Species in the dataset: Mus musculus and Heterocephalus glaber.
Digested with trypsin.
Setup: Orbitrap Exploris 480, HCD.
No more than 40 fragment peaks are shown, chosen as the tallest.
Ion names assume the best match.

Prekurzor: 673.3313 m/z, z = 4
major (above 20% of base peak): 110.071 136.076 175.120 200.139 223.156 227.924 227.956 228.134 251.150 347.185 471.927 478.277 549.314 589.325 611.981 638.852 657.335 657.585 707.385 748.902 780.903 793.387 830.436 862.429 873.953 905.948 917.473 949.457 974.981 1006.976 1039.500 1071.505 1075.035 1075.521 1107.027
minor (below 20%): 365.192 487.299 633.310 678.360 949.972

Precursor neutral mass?
Multiplying (m/z − 1.00728) by 4 gives a neutral mass of 2689.296 Da.

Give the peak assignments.
175.120 (y1 +R), 487.299 (y4 +QAI), 589.325 (y9²⁺), 638.852 (y10²⁺ +V), 707.385 (y11²⁺ +H), 471.927 (y11³⁺), 780.903 (y12²⁺ +M[Oxidation]), 862.429 (y13²⁺ +Y), 905.948 (y14²⁺ +S), 949.457 (y15²⁺ +S), 633.310 (y15³⁺), 1006.976 (y16²⁺ +N[Deamidated]), 1071.505 (y17²⁺ +E), 1107.027 (y18²⁺ +A), 251.150 (b2 +HL), 365.192 (b3 +N), 478.277 (b4 +L), 549.314 (b5 +A), 678.360 (b6 +E), 793.387 (b7 +N[Deamidated]), 748.902 (y12-CH4SO²⁺), 830.436 (y13-CH4SO²⁺), 873.953 (y14-CH4SO²⁺), 974.981 (y16-CH4SO²⁺), 1039.500 (y17-CH4SO²⁺), 347.185 (b3-H2O), 223.156 (a2), 657.335 (precursor-CH4SO⁴⁺), 200.139 (int. LN-CO), 228.134 (int. LN), 110.071 (immonium H), 136.076 (immonium Y), 657.585 (precursor-CH4SO⁴⁺ isotope)

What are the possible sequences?
- HLNLAEN[Deamidated]SSYM[Oxidation]HVYRELEQAIR (confidence 98%)

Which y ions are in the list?
y1, y4, y9, y10, y11, y12, y13, y14, y15, y16, y17 and y18.